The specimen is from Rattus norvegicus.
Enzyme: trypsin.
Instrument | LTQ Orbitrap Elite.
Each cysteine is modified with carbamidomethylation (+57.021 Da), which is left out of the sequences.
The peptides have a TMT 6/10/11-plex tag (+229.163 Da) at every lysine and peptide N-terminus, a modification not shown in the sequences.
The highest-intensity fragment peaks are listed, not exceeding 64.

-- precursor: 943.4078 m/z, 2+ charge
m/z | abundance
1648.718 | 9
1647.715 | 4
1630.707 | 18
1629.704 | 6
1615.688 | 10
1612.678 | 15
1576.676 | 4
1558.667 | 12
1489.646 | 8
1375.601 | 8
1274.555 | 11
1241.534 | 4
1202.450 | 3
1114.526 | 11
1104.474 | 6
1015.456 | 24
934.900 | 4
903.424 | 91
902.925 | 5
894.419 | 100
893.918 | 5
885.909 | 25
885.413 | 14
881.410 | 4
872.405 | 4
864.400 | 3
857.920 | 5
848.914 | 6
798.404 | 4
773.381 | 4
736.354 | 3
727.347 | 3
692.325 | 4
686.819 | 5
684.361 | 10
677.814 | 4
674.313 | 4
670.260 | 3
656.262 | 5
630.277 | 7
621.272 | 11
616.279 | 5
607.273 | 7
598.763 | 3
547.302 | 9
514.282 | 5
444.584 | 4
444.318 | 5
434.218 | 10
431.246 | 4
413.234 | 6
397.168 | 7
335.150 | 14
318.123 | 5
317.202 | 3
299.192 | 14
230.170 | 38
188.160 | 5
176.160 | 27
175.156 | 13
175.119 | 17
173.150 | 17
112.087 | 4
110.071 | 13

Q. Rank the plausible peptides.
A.
  S(ph)NTCVGCNHLVCR [0.99]

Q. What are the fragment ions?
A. 110.071 [Imm-H], 112.087 [Imm-R-NH3], 175.119 [y(1)], 230.170 [intact tag], 318.123 [y(2)-NH3], 335.150 [y(2)], 397.168 [b(1)], 413.234 [b(2)-H3PO4], 434.218 [y(3)], 514.282 [b(3)-H3PO4], 547.302 [y(4)], 621.272 [b(9)-H3PO4++], 670.260 [b(9)++], 674.313 [b(4)-H3PO4], 677.814 [b(10)-H3PO4++], 684.361 [y(5)], 727.347 [b(11)-H3PO4++], 773.381 [b(5)-H3PO4], 798.404 [y(6)], 894.419 [parent-H3PO4++], 934.900 [parent-NH3++], 1015.456 [y(8)], 1104.474 [b(8)-H3PO4], 1114.526 [y(9)], 1202.450 [b(8)], 1241.534 [b(9)-H3PO4], 1274.555 [y(10)], 1375.601 [y(11)], 1489.646 [y(12)]